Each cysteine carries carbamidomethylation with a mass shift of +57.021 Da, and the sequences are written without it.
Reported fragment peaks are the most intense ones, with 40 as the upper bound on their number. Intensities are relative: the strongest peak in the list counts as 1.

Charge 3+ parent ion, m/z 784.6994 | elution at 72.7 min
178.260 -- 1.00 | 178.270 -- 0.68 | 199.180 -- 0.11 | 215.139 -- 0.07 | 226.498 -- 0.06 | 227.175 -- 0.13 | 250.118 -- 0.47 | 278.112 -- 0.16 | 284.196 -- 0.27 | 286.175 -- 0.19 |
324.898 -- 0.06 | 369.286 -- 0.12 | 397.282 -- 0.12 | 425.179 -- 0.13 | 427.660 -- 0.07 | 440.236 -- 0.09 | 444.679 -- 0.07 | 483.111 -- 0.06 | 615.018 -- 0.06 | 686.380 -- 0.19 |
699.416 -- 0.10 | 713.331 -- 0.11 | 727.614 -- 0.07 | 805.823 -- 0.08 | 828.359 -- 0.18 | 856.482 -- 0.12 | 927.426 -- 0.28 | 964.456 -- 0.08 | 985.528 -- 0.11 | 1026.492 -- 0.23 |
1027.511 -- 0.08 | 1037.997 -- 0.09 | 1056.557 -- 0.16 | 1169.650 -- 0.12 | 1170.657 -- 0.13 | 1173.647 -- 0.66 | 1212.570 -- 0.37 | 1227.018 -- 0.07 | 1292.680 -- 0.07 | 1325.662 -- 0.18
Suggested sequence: NYFESTDGLIWVVDSADHQR, 90%
Elemental formula: C104H150N28O35 | Calculated monoisotopic mass: 2351.0818 Da | Bond coverage: 9 of 19 | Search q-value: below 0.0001 | Source protein: ADP-ribosylation factor-like protein 2 (ARL2, A0A096N6Q0) | Residues: 79-98 | Precursor neutral mass: 2351.076 Da | Stretches of unproven order: N1-Y2, E4-L9, S15-D17, H18-R20
Interpreted peaks: 250.12 a(2)+, 278.11 b(2)+, 284.20 internal GLI, 425.18 b(3)+, 440.24 y(3)+, 713.33 y(6)+, 828.36 y(7)+, 927.43 y(8)+, 964.46 y(17)++, 1026.49 y(9)+, 1038.00 y(18)++, 1212.57 y(10)+, 1325.66 y(11)+

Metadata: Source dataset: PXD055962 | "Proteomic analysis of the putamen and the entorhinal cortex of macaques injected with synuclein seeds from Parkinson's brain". Experimental condition: organism: Papio (baboon). Proteins were digested with trypsin. Recorded with HCD fragmentation (instrument: Orbitrap Fusion Lumos).